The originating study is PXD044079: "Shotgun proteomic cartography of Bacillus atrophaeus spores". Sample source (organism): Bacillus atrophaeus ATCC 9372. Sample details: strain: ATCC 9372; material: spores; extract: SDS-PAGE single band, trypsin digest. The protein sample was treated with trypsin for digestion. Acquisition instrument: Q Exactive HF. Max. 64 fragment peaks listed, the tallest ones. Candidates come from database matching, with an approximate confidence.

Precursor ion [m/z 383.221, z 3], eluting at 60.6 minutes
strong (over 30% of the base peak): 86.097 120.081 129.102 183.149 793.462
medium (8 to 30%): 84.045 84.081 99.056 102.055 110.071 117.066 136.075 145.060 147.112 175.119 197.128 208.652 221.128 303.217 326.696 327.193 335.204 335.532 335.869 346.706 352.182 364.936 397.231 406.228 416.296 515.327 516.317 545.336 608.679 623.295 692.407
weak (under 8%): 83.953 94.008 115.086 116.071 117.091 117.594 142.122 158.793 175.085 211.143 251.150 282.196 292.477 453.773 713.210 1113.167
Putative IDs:
#1 GSPITFEIKR - 99%
Formula: C52H86N14O15 | Protein: Lipoprotein component of the germination receptor B (BATR1942_15795, A0ABM5M1Q7) | Position in protein: 246-255 | Organism: Bacillus atrophaeus
Matched peaks: imm E-H2O 84.045, imm K-NH3 84.081, imm L/I 86.097, imm E 102.055, a2 117.066, imm F 120.081, b2 145.060, y1 175.119, int. PI-CO 183.149, y3++ 208.652, int. PI 211.143, y2 303.217, y8+++ 335.204, y5++ 346.706, y6++ 397.231, y3 416.296, y7++ 453.773, y4 545.336, y5 692.407, y6 793.462